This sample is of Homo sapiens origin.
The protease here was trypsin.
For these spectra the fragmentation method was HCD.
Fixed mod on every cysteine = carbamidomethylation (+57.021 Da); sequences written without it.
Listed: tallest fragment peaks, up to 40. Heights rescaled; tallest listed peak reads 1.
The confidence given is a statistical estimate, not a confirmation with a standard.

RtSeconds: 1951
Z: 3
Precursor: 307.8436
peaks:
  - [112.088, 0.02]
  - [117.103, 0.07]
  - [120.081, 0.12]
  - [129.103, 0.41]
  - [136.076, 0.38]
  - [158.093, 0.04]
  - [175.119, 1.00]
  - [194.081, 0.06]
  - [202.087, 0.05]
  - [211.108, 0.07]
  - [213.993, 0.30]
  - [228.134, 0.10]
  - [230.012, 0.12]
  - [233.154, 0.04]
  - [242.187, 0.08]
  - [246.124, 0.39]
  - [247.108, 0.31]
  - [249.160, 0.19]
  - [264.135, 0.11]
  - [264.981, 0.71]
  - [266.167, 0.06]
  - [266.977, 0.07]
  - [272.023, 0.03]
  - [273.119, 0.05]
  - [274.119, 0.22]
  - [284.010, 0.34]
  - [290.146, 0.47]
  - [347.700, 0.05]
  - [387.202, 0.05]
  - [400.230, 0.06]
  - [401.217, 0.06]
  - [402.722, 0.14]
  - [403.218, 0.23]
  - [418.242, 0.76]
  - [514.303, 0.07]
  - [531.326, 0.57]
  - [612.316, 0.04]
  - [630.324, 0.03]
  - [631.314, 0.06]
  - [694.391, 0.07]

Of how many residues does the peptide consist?
The peptide is 7 residues long.

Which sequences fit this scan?
VQYLKDR
Reliability: near certain

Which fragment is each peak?
y1 175.12; y2 290.15; y3 418.24; y4 531.33; y4^2 266.17; y5 694.39; y5^2 347.70; b2 228.13; y1-17 158.09; y2-17 273.12; y3-18 400.23; y3-17 401.22; y4-17 514.30; y6-18^2 402.72; y6-17^2 403.22; b2-17 211.11; internal LK 242.19; immonium R-17 112.09; immonium Y 136.08

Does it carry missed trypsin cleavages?
Number missed: 1, directly after K5.

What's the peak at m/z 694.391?
m/z 694.391 corresponds to y5, i.e. the last 5 residues (YLKDR), charge 1+.

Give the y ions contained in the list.
y1, y2, y3, y4 and y5.

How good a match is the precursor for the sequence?
The m/z should be 307.8433 in theory, so the error is +1.1 ppm.